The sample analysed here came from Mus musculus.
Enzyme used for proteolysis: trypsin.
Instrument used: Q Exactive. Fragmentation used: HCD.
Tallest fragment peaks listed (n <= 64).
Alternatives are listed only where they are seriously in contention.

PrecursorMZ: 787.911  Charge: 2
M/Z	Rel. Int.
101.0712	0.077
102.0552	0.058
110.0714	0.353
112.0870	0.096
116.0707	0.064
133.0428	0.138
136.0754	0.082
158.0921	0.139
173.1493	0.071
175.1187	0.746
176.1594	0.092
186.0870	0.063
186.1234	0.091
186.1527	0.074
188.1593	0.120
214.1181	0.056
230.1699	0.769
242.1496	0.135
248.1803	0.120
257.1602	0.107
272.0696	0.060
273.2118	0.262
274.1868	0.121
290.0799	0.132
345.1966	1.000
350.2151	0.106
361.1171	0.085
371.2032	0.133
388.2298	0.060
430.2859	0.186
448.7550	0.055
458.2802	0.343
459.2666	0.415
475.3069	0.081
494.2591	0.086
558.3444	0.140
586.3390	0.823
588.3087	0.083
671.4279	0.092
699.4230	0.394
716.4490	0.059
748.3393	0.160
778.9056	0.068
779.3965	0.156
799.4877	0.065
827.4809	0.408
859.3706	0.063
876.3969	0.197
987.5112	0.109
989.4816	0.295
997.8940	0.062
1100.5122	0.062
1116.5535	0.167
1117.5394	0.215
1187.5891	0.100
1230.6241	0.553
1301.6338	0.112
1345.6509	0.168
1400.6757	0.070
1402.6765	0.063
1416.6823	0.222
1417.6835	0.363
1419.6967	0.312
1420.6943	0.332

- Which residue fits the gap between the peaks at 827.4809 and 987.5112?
  Difference 160.0303, in line with cysteine (C) with carbamidomethylation (residue mass 160.0306).

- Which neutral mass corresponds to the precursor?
  1573.807 Da, obtained as 2 × (m/z − 1.00728).

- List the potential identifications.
  [TMT6plex]-DLQLQC[Carbamidomethyl]EANVR (prob. 99%)

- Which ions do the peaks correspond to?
  101.0712: imm. Q, 102.0552: imm. E, 112.0870: imm. R-NH3, 133.0428: imm. C(cam), 158.0921: y1-NH3, 175.1187: y1, 186.0870: internal AN, 186.1234: internal NV-CO, 214.1181: internal NV, 230.1699: whole tag, 242.1496: internal LQ, 257.1602: y2-NH3, 272.0696: internal C[Carbamidomethyl]E-H2O, 274.1868: y2, 290.0799: internal C[Carbamidomethyl]E, 345.1966: b1, 361.1171: internal C[Carbamidomethyl]EA, 371.2032: y3-NH3, 388.2298: y3, 430.2859: a2, 458.2802: b2, 459.2666: y4, 558.3444: a3, 586.3390: b3, 588.3087: y5, 671.4279: a4, 699.4230: b4, 748.3393: y6, 778.9056: precursor-H2O++, 779.3965: precursor-NH3++, 799.4877: a5, 827.4809: b5, 859.3706: y7-NH3, 876.3969: y7, 987.5112: b6, 989.4816: y8, 1100.5122: y9-NH3, 1116.5535: b7, 1117.5394: y9, 1187.5891: b8, 1230.6241: y10, 1301.6338: b9

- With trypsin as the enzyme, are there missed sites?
  No missed sites.